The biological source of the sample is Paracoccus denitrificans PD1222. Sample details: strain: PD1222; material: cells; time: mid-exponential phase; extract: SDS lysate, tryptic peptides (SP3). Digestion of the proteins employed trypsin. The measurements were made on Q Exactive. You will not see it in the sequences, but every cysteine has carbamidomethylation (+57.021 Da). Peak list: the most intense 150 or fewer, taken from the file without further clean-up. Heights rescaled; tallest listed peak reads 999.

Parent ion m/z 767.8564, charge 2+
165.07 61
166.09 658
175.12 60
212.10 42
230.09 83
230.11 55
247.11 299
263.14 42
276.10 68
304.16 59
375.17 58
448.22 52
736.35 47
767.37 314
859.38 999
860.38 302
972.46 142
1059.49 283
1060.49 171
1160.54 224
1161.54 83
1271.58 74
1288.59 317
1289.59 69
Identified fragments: 175.12: y(1) +R | 304.16: y(2) +E | 859.38: y(7) | 972.46: y(8) +L | 1059.49: y(9) +S | 1160.54: y(10) +T | 1288.59: y(11) +Q | 247.11: b(2) +VM[+15.9949] | 375.17: b(3) +Q | 1271.58: y(11)-NH3 | 212.10: internal QT-H2O | 230.11: internal QT | 276.10: internal M[+15.9949]Q | 860.38: y(7) iso1 | 1060.49: y(9) iso1 | 1161.54: y(10) iso1 | 1289.59: y(11) iso1
Top hit: VM[+15.9949]QTSLPEAEEER
Conf.: 99%
Modifications: oxidation on M2; Calculated mass: 1533.6981 Da; Share of listed intensity explained: 72%; Bond coverage: 7 of 12; From protein: Membrane protein of uknown function UCP014873 (Pden_2287, A1B4D4); Protein positions: 143-155; Protein's organism: Paracoccus denitrificans; Measured neutral mass: 1533.698 Da; Order not fixed by the main ion series: V1-M2, P7-E11